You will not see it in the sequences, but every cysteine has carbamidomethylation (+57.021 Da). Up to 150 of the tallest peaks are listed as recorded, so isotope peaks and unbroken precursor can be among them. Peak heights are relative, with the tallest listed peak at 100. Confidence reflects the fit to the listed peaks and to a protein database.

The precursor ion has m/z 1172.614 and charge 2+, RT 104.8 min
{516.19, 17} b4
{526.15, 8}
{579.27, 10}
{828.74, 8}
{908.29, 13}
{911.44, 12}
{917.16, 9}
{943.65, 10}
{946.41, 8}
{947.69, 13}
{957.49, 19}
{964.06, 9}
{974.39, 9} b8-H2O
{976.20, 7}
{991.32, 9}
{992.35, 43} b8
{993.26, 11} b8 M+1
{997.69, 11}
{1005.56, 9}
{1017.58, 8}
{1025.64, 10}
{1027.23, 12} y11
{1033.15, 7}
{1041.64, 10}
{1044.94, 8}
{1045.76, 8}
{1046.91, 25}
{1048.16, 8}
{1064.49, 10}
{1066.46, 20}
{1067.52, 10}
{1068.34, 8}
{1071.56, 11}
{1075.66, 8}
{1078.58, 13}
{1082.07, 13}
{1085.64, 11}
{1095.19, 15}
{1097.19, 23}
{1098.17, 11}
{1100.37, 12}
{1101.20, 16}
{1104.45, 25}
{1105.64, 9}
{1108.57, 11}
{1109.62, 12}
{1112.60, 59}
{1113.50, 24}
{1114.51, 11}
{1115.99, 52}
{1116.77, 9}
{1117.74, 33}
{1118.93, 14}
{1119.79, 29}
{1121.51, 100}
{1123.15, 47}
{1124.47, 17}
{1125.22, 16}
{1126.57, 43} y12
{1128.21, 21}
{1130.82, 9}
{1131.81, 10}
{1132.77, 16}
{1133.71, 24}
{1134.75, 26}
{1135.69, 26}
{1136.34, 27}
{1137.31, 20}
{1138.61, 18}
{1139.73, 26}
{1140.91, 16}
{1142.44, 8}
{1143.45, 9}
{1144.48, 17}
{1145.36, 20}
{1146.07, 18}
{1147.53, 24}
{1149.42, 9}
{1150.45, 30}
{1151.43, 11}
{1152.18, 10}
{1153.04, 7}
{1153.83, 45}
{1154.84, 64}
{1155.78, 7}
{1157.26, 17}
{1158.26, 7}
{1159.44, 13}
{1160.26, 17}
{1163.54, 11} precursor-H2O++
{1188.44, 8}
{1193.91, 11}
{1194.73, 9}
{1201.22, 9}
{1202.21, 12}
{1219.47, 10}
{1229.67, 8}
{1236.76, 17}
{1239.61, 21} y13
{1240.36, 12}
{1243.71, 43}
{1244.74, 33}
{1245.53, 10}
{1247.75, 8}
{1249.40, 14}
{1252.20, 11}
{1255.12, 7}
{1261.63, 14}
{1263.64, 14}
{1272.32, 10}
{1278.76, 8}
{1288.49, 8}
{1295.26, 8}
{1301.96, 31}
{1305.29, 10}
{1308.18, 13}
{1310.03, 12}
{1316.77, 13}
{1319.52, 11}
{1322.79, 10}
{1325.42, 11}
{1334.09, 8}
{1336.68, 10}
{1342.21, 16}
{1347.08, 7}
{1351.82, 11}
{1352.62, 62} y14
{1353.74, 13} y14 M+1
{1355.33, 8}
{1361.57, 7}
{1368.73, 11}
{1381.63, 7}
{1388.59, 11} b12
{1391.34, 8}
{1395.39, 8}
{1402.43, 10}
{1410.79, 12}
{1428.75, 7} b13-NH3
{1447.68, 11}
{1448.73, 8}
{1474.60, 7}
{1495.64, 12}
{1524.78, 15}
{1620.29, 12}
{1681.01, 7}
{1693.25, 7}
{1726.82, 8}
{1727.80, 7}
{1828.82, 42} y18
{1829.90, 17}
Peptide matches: {"R[Label:13C(6)15N(4)]YADTLFDILVAGSMLAPGGTR[Label:13C(6)15N(4)]": "45%"}

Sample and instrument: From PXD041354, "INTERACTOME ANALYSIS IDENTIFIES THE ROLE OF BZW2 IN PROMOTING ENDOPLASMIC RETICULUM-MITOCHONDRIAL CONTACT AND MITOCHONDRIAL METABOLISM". Sample species: Homo sapiens. Enzyme: trypsin. Instrument: Orbitrap Fusion, CID. MS2 resolution: low (0.5 m/z tolerance).